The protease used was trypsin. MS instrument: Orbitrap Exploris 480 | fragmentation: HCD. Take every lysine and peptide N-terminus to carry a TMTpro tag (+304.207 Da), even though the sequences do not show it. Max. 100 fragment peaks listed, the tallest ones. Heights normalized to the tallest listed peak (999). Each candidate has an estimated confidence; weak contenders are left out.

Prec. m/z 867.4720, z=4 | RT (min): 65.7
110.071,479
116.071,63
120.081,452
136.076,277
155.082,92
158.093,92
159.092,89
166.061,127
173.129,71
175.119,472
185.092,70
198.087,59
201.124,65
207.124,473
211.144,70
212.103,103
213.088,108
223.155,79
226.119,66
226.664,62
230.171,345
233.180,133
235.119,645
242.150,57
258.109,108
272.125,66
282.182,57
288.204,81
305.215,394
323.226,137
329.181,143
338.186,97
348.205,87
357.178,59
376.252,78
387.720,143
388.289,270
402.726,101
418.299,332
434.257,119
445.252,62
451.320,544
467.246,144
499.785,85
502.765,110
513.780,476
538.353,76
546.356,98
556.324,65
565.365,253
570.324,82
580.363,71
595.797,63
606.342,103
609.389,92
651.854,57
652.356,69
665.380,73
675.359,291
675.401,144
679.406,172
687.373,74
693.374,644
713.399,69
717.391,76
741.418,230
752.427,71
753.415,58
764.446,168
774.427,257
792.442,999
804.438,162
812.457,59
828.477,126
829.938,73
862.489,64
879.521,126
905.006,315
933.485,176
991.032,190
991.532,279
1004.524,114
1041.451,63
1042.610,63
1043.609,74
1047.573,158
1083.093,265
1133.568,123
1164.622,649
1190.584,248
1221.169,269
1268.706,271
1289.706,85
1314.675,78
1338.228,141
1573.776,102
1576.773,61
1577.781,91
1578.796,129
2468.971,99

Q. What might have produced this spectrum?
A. EATSVPHIYAIGDVVEGRPELTPIAIMAGR
P(correct): 99%

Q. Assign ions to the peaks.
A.
- immonium H, 110.071
- immonium Y, 136.076
- y1-NH3, 158.093
- y1, 175.119
- PH-CO internal, 207.124
- PI internal, 211.144
- PH internal, 235.119
- AIG internal, 242.150
- GDV internal, 272.125
- PIA internal, 282.182
- intact tag, 305.215
- PHI internal, 348.205
- AIGD internal, 357.178
- b1, 434.257
- b7++, 513.780
- b8++, 570.324
- b3, 606.342
- b9++, 651.854
- b9++ isotope, 652.356
- a4, 665.380
- b4-H2O, 675.359
- b10++, 687.373
- b4, 693.374
- y14++, 741.418
- a5, 764.446
- b5-H2O, 774.427
- b5, 792.442
- y8, 828.477
- b13++, 829.938
- y17++, 905.006
- y19++, 991.032
- y19++ isotope, 991.532
- y10, 1042.610
- y10 isotope, 1043.609
- y20++, 1047.573
- y21++, 1083.093
- y22++, 1164.622
- y23++, 1221.169
- y12, 1268.706
- y24++, 1289.706
- y25++, 1338.228

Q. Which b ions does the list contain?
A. b1, b3, b4, b5, b7, b8, b9, b10 and b13.